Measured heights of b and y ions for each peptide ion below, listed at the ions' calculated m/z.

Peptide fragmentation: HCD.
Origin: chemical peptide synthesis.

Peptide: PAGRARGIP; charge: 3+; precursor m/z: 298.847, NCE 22
116.07[9] "y(1)";
333.69[4] "b(7)^2";
363.72[15] "y(7)^2";
382.22[3] "b(4)";
390.24[6] "b(8)^2";
399.24[100] "y(8)^2"

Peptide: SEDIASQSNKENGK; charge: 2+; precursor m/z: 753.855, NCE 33
147.11[5] "y(1)";
204.13[13] "y(2)";
217.08[18] "b(2)";
318.18[12] "y(3)";
332.11[100] "b(3)";
445.19[19] "b(4)";
447.22[7] "y(4)";
496.24[8] "y(9)^2";
516.23[9] "b(5)";
531.76[13] "y(10)^2";
575.31[4] "y(5)";
588.30[15] "y(11)^2";
603.26[4] "b(6)";
645.82[18] "y(12)^2";
689.36[7] "y(6)";
710.34[2] "y(13)^2";
776.39[24] "y(7)";
904.45[10] "y(8)";
991.48[50] "y(9)";
1062.52[56] "y(10)";
1175.60[6] "y(11)";
1189.53[6] "b(11)";
1290.63[7] "y(12)";
1303.58[5] "b(12)"

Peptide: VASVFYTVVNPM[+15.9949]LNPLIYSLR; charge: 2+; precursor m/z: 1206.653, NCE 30
171.11[7] "b(2)";
175.12[14] "y(1)";
258.14[18] "b(3)";
288.20[3] "y(2)";
357.21[9] "b(4)";
375.24[21] "y(3)";
504.28[10] "b(5)";
538.30[54] "y(4)";
651.38[10] "y(5)";
666.87[10] "y(11)^2";
667.34[11] "b(6)";
768.39[11] "b(7)";
861.52[53] "y(7)";
867.46[10] "b(8)";
966.53[6] "b(9)";
975.56[27] "y(8)";
1080.57[3] "b(10)";
1088.65[13] "y(9)";
1332.73[100] "y(11)";
1446.78[65] "y(12)";
1545.85[38] "y(13)";
1644.91[12] "y(14)";
1745.96[8] "y(15)"

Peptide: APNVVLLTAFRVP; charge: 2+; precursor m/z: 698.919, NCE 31
116.07[6] "y(1)";
169.10[10] "b(2)";
215.14[4] "y(2)";
283.14[25] "b(3)";
371.24[6] "y(3)";
382.21[46] "b(4)";
481.28[21] "b(5)";
518.31[9] "y(4)";
589.35[23] "y(5)";
591.85[5] "b(11)^2";
594.36[13] "b(6)";
641.39[3] "b(12)^2";
663.40[2] "y(12)^2";
690.39[60] "y(6)";
707.45[6] "b(7)";
803.48[61] "y(7)";
916.56[100] "y(8)";
1015.63[89] "y(9)";
1114.70[15] "y(10)";
1182.70[3] "b(11)";
1228.74[18] "y(11)";
1281.77[3] "b(12)"

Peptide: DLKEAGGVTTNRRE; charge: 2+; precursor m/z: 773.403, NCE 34
148.06[8] "y(1)";
229.12[3] "b(2)";
486.26[16] "b(4)";
530.78[37] "y(10)^2";
557.29[5] "b(5)";
595.30[6] "y(11)^2";
659.35[17] "y(12)^2";
699.88[13] "b(13)^2";
715.89[100] "y(13)^2";
972.50[12] "b(10)";
989.51[7] "y(9)";
1060.55[7] "y(10)";
1189.59[3] "y(11)"

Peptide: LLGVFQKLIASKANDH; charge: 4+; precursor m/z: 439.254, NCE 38
156.08[100] "y(1)";
227.18[24] "b(2)";
271.10[28] "y(2)";
284.20[7] "b(3)";
292.64[7] "y(5)^2";
336.16[12] "y(6)^2";
371.68[12] "y(7)^2";
383.27[3] "b(4)";
385.15[28] "y(3)";
393.75[1] "b(7)^2";
428.22[8] "y(8)^2";
456.18[62] "y(4)";
457.92[5] "y(12)^3";
484.76[4] "y(9)^2";
490.94[1] "y(13)^3";
509.95[1] "y(14)^3";
548.81[10] "y(10)^2";
584.28[14] "y(5)";
612.84[1] "y(11)^2";
658.39[1] "b(6)";
671.31[25] "y(6)";
686.37[3] "y(12)^2";
742.35[34] "y(7)";
764.42[1] "y(14)^2";
786.49[6] "b(7)";
855.43[21] "y(8)";
899.57[1] "b(8)";
968.52[14] "y(9)";
1096.61[5] "y(10)"